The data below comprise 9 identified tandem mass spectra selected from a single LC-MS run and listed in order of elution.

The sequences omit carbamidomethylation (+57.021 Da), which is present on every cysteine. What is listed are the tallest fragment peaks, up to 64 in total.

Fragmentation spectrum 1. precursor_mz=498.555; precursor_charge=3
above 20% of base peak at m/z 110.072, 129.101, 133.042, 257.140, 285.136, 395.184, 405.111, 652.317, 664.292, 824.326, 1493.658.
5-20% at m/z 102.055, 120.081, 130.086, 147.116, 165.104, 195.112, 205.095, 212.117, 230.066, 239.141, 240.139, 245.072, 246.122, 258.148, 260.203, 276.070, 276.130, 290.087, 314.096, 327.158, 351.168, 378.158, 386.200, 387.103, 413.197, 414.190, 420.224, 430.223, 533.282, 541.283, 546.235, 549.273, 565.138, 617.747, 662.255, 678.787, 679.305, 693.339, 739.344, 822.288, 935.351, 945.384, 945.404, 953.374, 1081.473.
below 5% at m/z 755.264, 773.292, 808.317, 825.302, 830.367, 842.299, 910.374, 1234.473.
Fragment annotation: 102.06: immonium E, 110.07: immonium H, 120.08: immonium F, 130.09: y1-NH3, 257.14: a2, 258.15: internal KE, 285.14: b2, 327.16: b5-NH3²⁺, 395.18: b3-H2O, 405.11: internal ECD, 413.20: b3, 420.22: y3, 541.28: b4, 546.24: internal QKEC, 549.27: y4, 565.14: internal CDEC, 617.75: b9²⁺, 652.32: b5-H2O, 664.29: y5, 678.79: y10²⁺, 824.33: y6, 830.37: b6, 935.35: y7-H2O, 945.38: b7, 953.37: y7, 1081.47: y8, 1234.47: b9, 1493.66: prec
Proposed peptide: HFQKECDECIK
Estimated confidence: 0.99

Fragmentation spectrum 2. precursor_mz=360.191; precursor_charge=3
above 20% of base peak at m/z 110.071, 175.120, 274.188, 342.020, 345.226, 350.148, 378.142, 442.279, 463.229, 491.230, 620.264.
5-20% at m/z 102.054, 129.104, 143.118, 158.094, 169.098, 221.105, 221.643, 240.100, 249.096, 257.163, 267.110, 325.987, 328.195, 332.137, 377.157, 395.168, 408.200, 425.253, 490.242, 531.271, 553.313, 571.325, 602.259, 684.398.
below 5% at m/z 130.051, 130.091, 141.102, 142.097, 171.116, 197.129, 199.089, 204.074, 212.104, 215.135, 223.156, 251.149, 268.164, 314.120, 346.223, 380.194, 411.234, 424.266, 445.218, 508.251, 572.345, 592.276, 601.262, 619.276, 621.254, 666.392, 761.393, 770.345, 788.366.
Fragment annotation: 110.07: immonium H, 141.10: internal PA-CO, 158.09: y1-NH3, 169.10: internal PA, 175.12: y1, 221.64: y4²⁺, 223.16: internal HL-CO, 240.10: b2-H2O, 249.10: internal EH-H2O, 251.15: internal HL, 257.16: y2-NH3, 267.11: internal EH, 268.16: internal PAV, 274.19: y2, 328.20: y3-NH3, 345.23: y3, 377.16: b3-H2O, 378.14: b3-NH3, 380.19: internal EHL, 395.17: b3, 411.23: y7²⁺, 424.27: y4-H2O, 425.25: y4-NH3, 442.28: y4, 490.24: b4-H2O, 491.23: b4-NH3, 508.25: b4, 553.31: y5-H2O, 571.33: y5, 619.28: b5-H2O, 620.26: b5-NH3, 666.39: y6-H2O, 684.40: y6, 788.37: b7-NH3
Proposed peptide: QEHLEPAVR
Estimated confidence: 0.99

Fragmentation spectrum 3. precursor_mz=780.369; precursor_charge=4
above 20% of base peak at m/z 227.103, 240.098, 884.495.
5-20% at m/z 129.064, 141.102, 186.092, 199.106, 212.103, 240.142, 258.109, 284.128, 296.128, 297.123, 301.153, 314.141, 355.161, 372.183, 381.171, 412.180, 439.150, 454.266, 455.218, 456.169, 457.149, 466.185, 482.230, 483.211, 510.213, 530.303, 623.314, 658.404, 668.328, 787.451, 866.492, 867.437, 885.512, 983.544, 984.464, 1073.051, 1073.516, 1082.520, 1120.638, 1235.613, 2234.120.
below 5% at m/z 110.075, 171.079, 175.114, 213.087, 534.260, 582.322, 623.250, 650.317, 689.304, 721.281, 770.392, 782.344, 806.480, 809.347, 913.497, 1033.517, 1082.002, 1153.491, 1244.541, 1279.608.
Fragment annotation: 240.10: b2-H2O, 258.11: b2, 355.16: internal PAAD, 412.18: internal PEGQ, 454.27: internal VPEK, 456.17: b4-H2O, 457.15: b4-NH3, 530.30: y4, 582.32: internal PEKVQ, 658.40: y5, 787.45: y6, 866.49: y7-H2O, 884.50: y7, 983.54: y8, 1033.52: y18²⁺, 1073.05: y19-H2O²⁺, 1073.52: y19-NH3²⁺, 1120.64: y9, 2234.12: y20
Proposed peptide: EQESPEGQAPAADQETSKDHVPEKVQQR
Estimated confidence: 0.90

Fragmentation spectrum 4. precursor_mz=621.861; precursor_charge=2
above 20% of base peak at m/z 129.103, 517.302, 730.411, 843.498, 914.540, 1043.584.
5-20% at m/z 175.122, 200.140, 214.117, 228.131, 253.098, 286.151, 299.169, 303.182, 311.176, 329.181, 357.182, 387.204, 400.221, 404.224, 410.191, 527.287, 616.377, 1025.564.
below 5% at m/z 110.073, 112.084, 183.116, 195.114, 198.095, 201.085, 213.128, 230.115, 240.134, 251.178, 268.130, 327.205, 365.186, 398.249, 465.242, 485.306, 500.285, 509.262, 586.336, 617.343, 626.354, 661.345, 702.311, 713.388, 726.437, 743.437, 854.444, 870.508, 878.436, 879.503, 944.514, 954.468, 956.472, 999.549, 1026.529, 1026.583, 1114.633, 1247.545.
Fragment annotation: 175.12: y1, 183.12: b2-NH3, 200.14: b2, 201.09: internal EA, 214.12: internal NV, 230.12: internal TQ, 286.15: y2-NH3, 299.17: internal ALN, 303.18: y2, 311.18: b3-H2O, 329.18: b3, 387.20: y3-NH3, 400.22: b4, 404.22: y3, 500.29: y4-NH3, 517.30: y4, 586.34: y10²⁺, 616.38: y5, 713.39: y6-NH3, 730.41: y6, 843.50: y7, 914.54: y8, 1025.56: y9-H2O, 1043.58: y9
Proposed peptide: AKEALNVLTQR
Estimated confidence: 0.99

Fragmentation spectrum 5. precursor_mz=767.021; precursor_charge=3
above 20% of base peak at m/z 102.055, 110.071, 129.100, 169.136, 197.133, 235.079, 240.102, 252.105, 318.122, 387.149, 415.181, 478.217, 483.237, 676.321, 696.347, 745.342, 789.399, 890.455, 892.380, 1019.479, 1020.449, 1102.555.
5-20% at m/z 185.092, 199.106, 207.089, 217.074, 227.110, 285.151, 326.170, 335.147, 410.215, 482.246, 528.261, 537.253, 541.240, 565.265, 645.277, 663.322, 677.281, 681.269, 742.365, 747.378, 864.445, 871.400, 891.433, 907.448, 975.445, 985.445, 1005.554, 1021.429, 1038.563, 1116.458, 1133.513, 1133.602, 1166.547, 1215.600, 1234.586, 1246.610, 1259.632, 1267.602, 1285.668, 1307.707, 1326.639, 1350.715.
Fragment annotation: 102.06: immonium E, 110.07: immonium H, 185.09: internal PS, 235.08: b2-NH3, 252.11: b2, 318.12: y2-NH3, 335.15: y2, 415.18: internal EPST, 676.32: y6, 789.40: y7, 890.46: y8, 892.38: b8, 1019.48: y9, 1020.45: b9, 1133.51: b10, 1166.55: y10
Proposed peptide: NHPEPSTEQLM(ox)ETLGGNLCR
Estimated confidence: 0.90

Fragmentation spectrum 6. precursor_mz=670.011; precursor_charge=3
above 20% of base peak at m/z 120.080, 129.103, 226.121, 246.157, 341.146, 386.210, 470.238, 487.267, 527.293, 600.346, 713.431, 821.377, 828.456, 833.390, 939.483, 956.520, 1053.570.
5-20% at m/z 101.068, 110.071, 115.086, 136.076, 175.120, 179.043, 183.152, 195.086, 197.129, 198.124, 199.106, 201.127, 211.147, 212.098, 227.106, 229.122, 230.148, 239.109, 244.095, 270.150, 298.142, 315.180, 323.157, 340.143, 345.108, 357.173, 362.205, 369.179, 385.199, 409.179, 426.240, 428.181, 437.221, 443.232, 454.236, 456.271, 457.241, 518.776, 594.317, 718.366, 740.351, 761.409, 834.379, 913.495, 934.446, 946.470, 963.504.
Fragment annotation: 120.08: b2-NH3²⁺, 175.12: y1, 246.16: y2, 298.14: y5²⁺, 594.32: b10²⁺, 718.37: b6, 821.38: y7, 833.39: b7, 934.45: y8, 946.47: b8
Proposed peptide: RVEFADDIKLPESFDAR
Estimated confidence: 0.90

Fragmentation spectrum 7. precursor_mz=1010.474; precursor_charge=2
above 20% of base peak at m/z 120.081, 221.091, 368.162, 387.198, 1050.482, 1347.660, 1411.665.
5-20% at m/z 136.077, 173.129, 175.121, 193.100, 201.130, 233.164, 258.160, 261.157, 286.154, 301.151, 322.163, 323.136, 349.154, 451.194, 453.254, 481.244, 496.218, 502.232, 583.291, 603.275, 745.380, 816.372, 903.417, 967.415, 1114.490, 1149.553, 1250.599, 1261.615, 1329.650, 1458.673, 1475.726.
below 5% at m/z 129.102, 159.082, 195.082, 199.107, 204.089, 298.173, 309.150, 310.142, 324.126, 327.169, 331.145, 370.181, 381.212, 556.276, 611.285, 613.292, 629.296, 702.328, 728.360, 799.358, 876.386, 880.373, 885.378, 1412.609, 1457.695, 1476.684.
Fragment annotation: 120.08: immonium F, 136.08: immonium Y, 175.12: y1, 193.10: a2, 221.09: b2, 298.17: internal PTV, 301.15: internal SNV, 327.17: internal QPT, 368.16: b3, 387.20: y3-CH4SO, 451.19: y3, 481.24: b4, 603.28: y5-CH4SO, 880.37: y7, 903.42: y8-CH4SO, 967.42: y8, 1050.48: y9-CH4SO, 1114.49: y9, 1149.55: y10-CH4SO, 1250.60: y11-CH4SO, 1347.66: y12-CH4SO, 1411.67: y12
Proposed peptide: GYFIQPTVFSNVTDEM(ox)R
Estimated confidence: 0.99

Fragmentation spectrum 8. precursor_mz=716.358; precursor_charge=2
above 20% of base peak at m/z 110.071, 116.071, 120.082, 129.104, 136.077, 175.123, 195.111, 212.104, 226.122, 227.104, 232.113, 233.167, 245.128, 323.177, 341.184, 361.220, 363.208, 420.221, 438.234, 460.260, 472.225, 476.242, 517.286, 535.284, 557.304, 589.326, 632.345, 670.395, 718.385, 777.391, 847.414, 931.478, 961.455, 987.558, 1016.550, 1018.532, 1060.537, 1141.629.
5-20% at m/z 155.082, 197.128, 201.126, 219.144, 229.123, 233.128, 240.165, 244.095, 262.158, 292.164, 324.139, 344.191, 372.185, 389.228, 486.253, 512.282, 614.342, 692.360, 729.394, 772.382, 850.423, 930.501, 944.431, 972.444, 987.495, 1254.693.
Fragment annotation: 120.08: immonium F, 197.13: a2, 245.13: y2-NH3, 344.19: a3, 361.22: y3, 372.19: b3, 472.23: y8-H2O²⁺, 476.24: y4, 589.33: y5, 718.39: y6, 847.41: y7, 944.43: y8-NH3, 961.46: y8, 1060.54: y9
Proposed peptide: (pyro)-QLFVNEEIDVSR
Estimated confidence: 0.99

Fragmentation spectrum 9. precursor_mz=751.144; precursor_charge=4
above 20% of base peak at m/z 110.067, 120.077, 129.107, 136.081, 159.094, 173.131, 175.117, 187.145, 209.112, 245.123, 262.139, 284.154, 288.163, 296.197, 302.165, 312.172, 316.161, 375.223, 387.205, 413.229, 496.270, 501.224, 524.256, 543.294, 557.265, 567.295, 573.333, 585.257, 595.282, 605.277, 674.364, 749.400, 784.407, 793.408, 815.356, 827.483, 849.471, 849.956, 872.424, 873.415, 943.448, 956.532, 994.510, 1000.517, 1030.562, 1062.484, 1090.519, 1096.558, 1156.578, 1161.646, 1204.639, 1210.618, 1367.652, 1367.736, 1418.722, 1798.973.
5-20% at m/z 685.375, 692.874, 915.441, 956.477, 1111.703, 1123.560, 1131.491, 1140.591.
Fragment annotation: 175.12: y1, 245.12: y2-NH3, 316.16: b3, 387.21: b4, 573.33: y5, 692.87: y11²⁺, 749.40: y12²⁺, 784.41: y13-NH3²⁺, 849.47: y14²⁺, 943.45: b10, 956.53: y16²⁺, 1000.52: y8, 1090.52: b11, 1798.97: y15
Proposed peptide: APFAAHGYGAFLTLSILDRYYTPTISR
Estimated confidence: 0.90

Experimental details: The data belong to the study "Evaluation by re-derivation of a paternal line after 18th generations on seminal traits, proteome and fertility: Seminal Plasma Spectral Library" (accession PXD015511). Derived from Oryctolagus cuniculus. The study asks whether 18 generations of selection for daily weight gain in a paternal rabbit line changed semen traits, the seminal plasma and sperm proteome, and fertility, by comparing two groups re-derived from vitrified embryos. These runs form a spectral library: a pool of seminal plasma from both groups, split into gel slices and run in data-dependent mode to support later SWATH quantification. The sample: strain: paternal line R; material: seminal plasma; extract: 1D SDS-PAGE gel slices, in-gel trypsin digest. The digestion used trypsin. The instrument used was TripleTOF 5600.